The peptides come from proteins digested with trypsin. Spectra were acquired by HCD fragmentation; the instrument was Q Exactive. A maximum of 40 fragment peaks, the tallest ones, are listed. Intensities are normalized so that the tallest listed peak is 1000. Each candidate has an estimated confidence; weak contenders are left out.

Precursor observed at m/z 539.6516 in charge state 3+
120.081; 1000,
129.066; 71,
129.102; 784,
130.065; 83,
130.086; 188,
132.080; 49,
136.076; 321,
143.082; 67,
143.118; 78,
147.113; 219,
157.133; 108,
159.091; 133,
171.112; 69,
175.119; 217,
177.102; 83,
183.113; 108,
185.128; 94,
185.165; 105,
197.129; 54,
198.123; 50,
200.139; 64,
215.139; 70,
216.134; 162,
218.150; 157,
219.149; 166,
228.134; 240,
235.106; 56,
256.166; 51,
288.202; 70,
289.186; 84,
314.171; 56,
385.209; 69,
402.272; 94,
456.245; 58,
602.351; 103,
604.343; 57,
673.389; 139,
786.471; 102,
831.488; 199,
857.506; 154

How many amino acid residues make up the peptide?
Its length is 17 residues.

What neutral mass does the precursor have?
The neutral mass is 1615.933 Da, from (m/z − 1.00728) × 3.

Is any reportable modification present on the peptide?
No reportable modification.

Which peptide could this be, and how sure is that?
{"AGVIGFSKALAAELAAK": "99%"}

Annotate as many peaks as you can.
- imm. F, 120.081
- y1-H2O, 129.102
- b3, 228.134
- y1, 147.113
- y1-NH3, 130.086
- internal SK, 216.134
- y2, 218.150
- y9, 857.506
- y7, 673.389
- internal AL-CO, 157.133
- y6, 602.351
- y8, 786.471
- internal AL, 185.128
- y4, 402.272
- y3, 289.186
- internal IG-CO, 143.118
- b2, 129.066
- internal IG, 171.112
- internal LAAE, 385.209
- internal AA, 143.082
- a3, 200.139
- internal FS, 235.106
- internal AEL, 314.171
- internal ALA, 256.166
- internal SK-H2O, 198.123